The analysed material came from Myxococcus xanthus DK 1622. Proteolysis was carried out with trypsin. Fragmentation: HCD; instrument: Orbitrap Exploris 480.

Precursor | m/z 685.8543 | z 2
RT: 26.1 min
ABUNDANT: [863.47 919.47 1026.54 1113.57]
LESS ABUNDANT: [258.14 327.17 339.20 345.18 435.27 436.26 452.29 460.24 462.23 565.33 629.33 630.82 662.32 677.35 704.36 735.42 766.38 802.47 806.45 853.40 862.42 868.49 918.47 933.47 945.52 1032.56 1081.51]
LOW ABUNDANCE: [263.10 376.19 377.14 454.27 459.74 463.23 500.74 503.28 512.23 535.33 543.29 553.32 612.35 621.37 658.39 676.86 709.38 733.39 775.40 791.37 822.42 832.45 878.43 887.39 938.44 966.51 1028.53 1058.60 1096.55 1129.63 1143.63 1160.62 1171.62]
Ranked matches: {"SGLSYGANSVFIR": "firm, 99%"}
Mods: none
Mass error: -3.6 ppm
Intensity explained: 36%
Bonds covered: 7 of 12
Source protein: Peptidase, M16 (Pitrilysin) family (MXAN_0792, Q1DE68)
Residues the ladder does not order: S1-L3, S9-V10, F11-R13
Ion assignments: 258.14 [b3], 327.17 [b4-H2O], 345.18 [b4], 435.27 [y3], 621.37 [y5], 676.86 [parent-H2O^2], 677.35 [parent-H2O^2 13C], 735.42 [y6], 806.45 [y7], 863.47 [y8], 1026.54 [y9], 1113.57 [y10]